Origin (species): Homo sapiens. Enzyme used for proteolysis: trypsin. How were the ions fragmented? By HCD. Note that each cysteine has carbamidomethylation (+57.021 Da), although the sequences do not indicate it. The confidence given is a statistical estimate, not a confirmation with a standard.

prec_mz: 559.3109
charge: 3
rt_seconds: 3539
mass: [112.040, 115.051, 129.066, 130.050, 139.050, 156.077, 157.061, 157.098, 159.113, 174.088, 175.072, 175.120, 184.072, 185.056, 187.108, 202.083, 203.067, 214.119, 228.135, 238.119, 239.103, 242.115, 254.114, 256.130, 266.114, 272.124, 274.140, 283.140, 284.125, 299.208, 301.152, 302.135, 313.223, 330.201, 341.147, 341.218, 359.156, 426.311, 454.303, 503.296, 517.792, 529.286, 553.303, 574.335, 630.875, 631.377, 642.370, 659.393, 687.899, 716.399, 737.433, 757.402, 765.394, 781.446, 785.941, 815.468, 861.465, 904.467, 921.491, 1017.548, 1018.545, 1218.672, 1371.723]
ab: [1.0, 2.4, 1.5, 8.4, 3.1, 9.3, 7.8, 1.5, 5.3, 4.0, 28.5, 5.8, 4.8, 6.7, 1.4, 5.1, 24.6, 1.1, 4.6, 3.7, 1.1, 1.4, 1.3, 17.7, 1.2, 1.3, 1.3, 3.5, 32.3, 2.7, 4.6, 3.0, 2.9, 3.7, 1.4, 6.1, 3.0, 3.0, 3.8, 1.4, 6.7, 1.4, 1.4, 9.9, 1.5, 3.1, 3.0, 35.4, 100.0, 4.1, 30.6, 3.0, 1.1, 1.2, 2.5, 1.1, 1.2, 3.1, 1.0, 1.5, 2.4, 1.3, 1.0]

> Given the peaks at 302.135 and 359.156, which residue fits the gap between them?
The spacing of 57.021 matches glycine (G), whose residue mass is 57.021.

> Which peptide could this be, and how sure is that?
N(deam)SVGGLLLFDITNRR (prob. 99%)

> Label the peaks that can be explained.
y1 (175.120); y5 (659.393); y5^2+ (330.201); y7 (921.491); y8^2+ (517.792); y9^2+ (574.335); y10^2+ (630.875); y12^2+ (687.899); y13^2+ (737.433); b2 (203.067); b3 (302.135); b4 (359.156); y4-NH3 (529.286); y5-NH3 (642.370); y6-NH3 (757.402); y7-NH3 (904.467); y8-NH3 (1017.548); b2-H2O (185.056); b3-H2O (284.125); b4-H2O (341.147); a2 (175.072); a3 (274.140); parent-H2O^3+ (553.303); int. GG (115.051); int. VG (157.098); int. SV-CO (159.113); int. SV (187.108); int. VGG (214.119); int. GGL (228.135); int. SVGG (301.152); int. GGLL (341.218)

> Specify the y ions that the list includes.
y1, y5, y7, y8, y9, y10, y12 and y13.